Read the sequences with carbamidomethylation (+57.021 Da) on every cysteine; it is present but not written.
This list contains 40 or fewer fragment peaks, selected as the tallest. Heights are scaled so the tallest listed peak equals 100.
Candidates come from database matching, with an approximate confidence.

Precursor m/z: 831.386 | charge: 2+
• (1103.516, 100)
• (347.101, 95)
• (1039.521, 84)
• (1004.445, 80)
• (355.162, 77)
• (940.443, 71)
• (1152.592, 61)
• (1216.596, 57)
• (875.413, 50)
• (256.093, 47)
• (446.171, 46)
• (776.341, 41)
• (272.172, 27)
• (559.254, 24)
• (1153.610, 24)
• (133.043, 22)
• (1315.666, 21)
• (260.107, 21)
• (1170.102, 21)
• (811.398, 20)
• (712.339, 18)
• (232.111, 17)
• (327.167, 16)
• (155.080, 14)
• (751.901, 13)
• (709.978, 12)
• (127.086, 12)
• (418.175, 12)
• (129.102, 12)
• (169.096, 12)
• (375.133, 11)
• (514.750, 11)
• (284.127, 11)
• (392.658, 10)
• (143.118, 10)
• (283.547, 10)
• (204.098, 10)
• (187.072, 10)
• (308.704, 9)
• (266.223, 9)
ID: ADCVIVEVNENM[Oxidation]PR, very high, 99%
Modified residues: oxidation on M12; Elemental formula: C67H112N20O25S2; Intensity explained: 66%; Cleavages seen: 8 of 13; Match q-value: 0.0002; From protein: Butyryl-CoA:acetate CoA-transferase (ANACAC_01149, B0MC58); Organism: Anaerostipes caccae; Order taken from the database: A1-D2, N9-M12, P13-R14
Marked peaks: 1103.516 -> y9, 347.101 -> b3, 1039.521 -> y9-CH4SO, 1004.445 -> y8, 940.443 -> y8-CH4SO, 1216.596 -> y10, 875.413 -> y7, 446.171 -> b4, 776.341 -> y6, 272.172 -> y2, 559.254 -> b5, 133.043 -> immonium C(cam), 1315.666 -> y11, 260.107 -> internal-CV, 712.339 -> y6-CH4SO, 232.111 -> internal-CV-CO, 418.175 -> a4, 375.133 -> internal-DCV, 187.072 -> b2

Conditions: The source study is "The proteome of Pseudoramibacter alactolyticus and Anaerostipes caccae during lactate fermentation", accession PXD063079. The study's record names Anaerostipes caccae and Pseudoramibacter alactolyticus. The sample: material: cells; time: mid-exponential phase. Protein digestion was performed with trypsin. Data were collected with HCD fragmentation on Q Exactive.